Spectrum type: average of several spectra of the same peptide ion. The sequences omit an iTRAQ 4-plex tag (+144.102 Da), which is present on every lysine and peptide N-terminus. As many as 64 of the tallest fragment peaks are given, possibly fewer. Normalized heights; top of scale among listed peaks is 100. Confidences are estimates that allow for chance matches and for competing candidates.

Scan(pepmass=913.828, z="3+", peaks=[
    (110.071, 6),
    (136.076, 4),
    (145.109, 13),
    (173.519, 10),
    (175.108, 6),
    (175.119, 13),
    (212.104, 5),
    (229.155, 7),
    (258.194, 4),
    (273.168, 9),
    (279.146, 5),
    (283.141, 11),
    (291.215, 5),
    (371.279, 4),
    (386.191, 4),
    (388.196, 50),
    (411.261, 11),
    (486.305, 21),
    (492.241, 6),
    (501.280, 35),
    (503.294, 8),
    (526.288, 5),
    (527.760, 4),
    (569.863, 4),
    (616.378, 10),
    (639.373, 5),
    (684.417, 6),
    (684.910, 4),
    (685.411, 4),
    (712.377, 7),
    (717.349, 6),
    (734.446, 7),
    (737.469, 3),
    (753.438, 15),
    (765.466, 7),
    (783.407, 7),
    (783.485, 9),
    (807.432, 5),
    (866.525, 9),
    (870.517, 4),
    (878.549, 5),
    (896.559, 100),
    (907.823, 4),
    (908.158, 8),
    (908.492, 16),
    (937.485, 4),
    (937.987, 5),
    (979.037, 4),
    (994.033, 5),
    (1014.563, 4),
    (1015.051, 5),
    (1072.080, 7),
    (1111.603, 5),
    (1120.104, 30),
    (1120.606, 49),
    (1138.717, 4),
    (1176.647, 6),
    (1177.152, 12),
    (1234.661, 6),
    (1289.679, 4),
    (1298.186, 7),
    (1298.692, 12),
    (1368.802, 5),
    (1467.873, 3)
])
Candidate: QDLPNAMSAAEVTEKLHLNTIR
Assignment confidence: 0.99
Modified residues: only the fixed ones
Molecular formula: C112[13C]6H199N33[15N]2O37S
Calculated monoisotopic mass: 2738.4629 Da
Organism: Plasmodium falciparum
Ion assignments: {"388.196": "b2", "1120.606": "y19^2+ iso1", "501.280": "b3", "1120.104": "y19^2+", "908.492": "prec-NH3^3+ iso1", "753.438": "y6", "175.119": "y1", "145.109": "tag ion", "1177.152": "y20^2+ iso1", "283.141": "int PNA", "616.378": "y5", "866.525": "y7", "273.168": "b1", "503.294": "y4", "908.158": "prec-NH3^3+", "712.377": "b5", "783.407": "b6", "734.446": "y11^2+", "110.071": "imm. H", "1176.647": "y20^2+", "1111.603": "y19-NH3^2+", "1368.802": "y10", "937.987": "b15^2+ iso1", "1015.051": "y17^2+ iso1", "994.033": "b16^2+", "685.411": "y10^2+ iso1", "1014.563": "y17^2+", "569.863": "y8^2+", "1138.717": "y8", "979.037": "y16^2+", "907.823": "prec-H2O^3+", "937.485": "b15^2+", "684.910": "y10^2+", "1467.873": "y11"}

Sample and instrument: Taxonomy: Plasmodium falciparum. Fragmentation method: HCD.